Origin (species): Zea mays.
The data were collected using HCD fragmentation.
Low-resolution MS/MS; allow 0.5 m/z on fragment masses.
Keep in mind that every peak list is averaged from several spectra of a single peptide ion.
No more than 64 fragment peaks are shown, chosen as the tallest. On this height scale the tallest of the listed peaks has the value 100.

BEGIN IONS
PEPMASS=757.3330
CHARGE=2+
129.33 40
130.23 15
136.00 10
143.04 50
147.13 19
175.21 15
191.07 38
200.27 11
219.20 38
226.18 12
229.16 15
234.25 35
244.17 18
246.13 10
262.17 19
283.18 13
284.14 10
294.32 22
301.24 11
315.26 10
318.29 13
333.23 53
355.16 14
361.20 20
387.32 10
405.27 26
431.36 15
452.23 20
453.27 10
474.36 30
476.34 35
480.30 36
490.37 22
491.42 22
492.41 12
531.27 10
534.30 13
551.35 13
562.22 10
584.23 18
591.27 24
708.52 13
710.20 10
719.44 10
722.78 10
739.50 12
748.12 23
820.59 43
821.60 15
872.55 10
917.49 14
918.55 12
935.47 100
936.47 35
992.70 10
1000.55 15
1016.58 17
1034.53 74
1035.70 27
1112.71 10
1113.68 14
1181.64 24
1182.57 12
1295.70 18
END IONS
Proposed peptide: SMNFVDTQDASGNK - 99%
PTMs: none
Molecular formula: C61H96N18O25S
Calculated monoisotopic mass: 1512.6515 Da
Intensity explained: 59%
Stretches of unproven order: S1-M2, G12-N13
Matched peaks: y1-H2O 129.33, y1 147.13, a2 191.07, b2 219.20, y2-NH3 244.17, y3-NH3 301.24, b3-H2O 315.26, y3 318.29, b3 333.23, y4-H2O 387.32, y4 405.27, a4 452.23, y5 476.34, b4 480.30, a5 551.35, b5-NH3 562.22, y6 591.27, y7 719.44, y8 820.59, y8 isotope 821.60, y9-H2O 917.49, y9 935.47, y9 isotope 936.47, y10-H2O 1016.58, y10 1034.53, y10 isotope 1035.70, y11 1181.64, y11 isotope 1182.57, y12 1295.70